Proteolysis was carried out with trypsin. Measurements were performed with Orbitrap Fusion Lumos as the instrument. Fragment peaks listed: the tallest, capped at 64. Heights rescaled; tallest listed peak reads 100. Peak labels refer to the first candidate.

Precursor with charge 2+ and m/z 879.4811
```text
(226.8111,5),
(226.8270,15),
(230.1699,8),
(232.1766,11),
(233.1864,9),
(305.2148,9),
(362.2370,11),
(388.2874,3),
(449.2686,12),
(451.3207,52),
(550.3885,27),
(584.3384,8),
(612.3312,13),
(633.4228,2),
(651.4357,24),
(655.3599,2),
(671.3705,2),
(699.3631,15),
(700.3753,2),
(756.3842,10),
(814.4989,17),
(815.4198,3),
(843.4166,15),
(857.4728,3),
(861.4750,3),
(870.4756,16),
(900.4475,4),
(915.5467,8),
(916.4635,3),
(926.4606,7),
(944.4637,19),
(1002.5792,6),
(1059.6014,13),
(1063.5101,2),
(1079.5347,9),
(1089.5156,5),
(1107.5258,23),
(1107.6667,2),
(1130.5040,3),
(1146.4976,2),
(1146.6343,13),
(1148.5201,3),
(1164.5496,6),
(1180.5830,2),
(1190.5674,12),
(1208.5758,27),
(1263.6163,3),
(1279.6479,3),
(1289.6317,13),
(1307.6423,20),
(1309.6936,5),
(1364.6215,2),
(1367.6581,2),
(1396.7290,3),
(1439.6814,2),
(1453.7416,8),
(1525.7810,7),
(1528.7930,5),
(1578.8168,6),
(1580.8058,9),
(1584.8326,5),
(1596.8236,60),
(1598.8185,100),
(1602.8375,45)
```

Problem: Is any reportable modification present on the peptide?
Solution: Yes, it is modified: a TMTpro tag on the N-terminus and a TMTpro tag on K11.

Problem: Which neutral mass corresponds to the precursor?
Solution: (m/z − 1.00728) × 2 = 1756.948 Da.

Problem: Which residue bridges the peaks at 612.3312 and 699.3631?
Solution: The residue matching the gap of 87.0319 is serine (S), residue mass 87.0320.

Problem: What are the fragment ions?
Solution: 305.2148 = intact tag, 362.2370 = b(1), 449.2686 = b(2), 451.3207 = y(1), 550.3885 = y(2), 584.3384 = a(3), 612.3312 = b(3), 633.4228 = y(3)-18, 651.4357 = y(3), 671.3705 = a(4), 699.3631 = b(4), 756.3842 = b(5), 814.4989 = y(4), 815.4198 = a(6), 843.4166 = b(6), 870.4756 = precursor-18^2, 915.5467 = y(5), 916.4635 = a(7), 926.4606 = b(7)-18, 944.4637 = b(7), 1002.5792 = y(6), 1059.6014 = y(7), 1079.5347 = a(8), 1089.5156 = b(8)-18, 1107.5258 = b(8), 1146.6343 = y(8), 1180.5830 = a(9), 1190.5674 = b(9)-18, 1208.5758 = b(9), 1279.6479 = a(10), 1289.6317 = b(10)-18, 1307.6423 = b(10), 1309.6936 = y(9), 1396.7290 = y(10)

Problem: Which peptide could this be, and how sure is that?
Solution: (tmtpro)-GSYSGSTYTVK(tmtpro)
ID confidence: 99%